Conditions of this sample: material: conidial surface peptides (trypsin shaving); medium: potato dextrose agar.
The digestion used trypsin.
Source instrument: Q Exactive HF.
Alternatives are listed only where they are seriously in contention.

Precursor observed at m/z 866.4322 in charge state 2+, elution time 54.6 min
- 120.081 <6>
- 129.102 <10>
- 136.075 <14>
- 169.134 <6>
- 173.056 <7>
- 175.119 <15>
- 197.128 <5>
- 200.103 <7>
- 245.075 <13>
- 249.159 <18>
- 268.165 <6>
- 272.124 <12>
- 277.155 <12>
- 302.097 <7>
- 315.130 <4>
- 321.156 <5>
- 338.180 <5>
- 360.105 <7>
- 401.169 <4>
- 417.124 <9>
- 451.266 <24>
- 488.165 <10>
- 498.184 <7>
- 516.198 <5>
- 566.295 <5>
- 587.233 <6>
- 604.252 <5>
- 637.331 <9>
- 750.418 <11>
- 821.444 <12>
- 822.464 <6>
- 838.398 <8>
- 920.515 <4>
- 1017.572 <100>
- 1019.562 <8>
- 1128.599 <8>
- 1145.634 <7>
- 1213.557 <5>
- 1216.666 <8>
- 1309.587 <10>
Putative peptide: VGDEDAQPVALADIYR (confidence 0.99)
Mods: none | Chemical formula: C75H118N20O27 | Calculated mass: 1730.8475 Da | Intensity explained: 86% | Backbone bonds with an ion: 13 of 15 | Protein match: SnoaL-like domain-containing protein (NFIA_106720, A1CX32) | Residues the ladder does not order: V1-D3
Fragment matches: a2+ (129.102), immonium Y (136.075), int(PV-CO) (169.134), int(GD) (173.056), y1+ (175.119), int(PV) (197.128), int(AQ) (200.103), int(DE) (245.075), int(IY-CO) (249.159), int(PVA) (268.165), b3+ (272.124), int(IY) (277.155), int(GDE) (302.097), int(DAQ) (315.130), y2-NH3+ (321.156), y2+ (338.180), int(DED) (360.105), b4+ (401.169), int(GDED) (417.124), y3+ (451.266), b5-H2O+ (498.184), b5+ (516.198), y4+ (566.295), b6+ (587.233), y5+ (637.331), y6+ (750.418), y7+ (821.444), y8+ (920.515), y9+ (1017.572), y10-NH3+ (1128.599), y10+ (1145.634), y11+ (1216.666)